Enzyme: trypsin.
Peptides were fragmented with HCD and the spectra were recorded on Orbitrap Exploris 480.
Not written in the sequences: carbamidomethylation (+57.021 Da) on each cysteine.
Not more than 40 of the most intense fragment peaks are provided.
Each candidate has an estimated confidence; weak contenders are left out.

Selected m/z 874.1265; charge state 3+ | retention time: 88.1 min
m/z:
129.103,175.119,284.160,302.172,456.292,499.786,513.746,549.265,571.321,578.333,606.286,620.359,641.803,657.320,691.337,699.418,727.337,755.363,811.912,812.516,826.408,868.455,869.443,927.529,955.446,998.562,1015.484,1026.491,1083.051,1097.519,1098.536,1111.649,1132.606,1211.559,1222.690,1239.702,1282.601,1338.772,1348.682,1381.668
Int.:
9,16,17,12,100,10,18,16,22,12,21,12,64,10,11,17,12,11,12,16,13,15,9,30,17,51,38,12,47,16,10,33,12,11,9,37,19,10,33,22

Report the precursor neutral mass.
The m/z less the proton mass (1.00728), all multiplied by 3, is 2619.358 Da.

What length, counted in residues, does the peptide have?
The peptide is 24 residues long.

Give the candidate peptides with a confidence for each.
NRTPEEVEAANAVQLADLKDPIAR
Confidence: 0.99

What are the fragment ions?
{"y4": 456.292, "b12++": 641.803, "y9": 998.562, "b20++": 1083.051, "y11": 1239.702, "y10": 1111.649, "y8": 927.529, "b13": 1381.668, "y5": 571.321, "b11++": 606.286, "b12": 1282.601, "b9++": 513.746, "y6": 699.418, "b8": 955.446, "b10": 1097.519, "b10++": 549.265, "y1": 175.119, "prec-NH3+++": 868.455, "b7": 826.408, "b6": 727.337, "b15++": 811.912, "b9": 1026.491, "y11++": 620.359, "b14++": 755.363, "b13++": 691.337, "b11": 1211.559, "y12": 1338.772, "y9++": 499.786, "y11-NH3": 1222.690}

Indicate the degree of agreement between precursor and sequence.
We calculate m/z 874.1278, so the error is -1.5 ppm.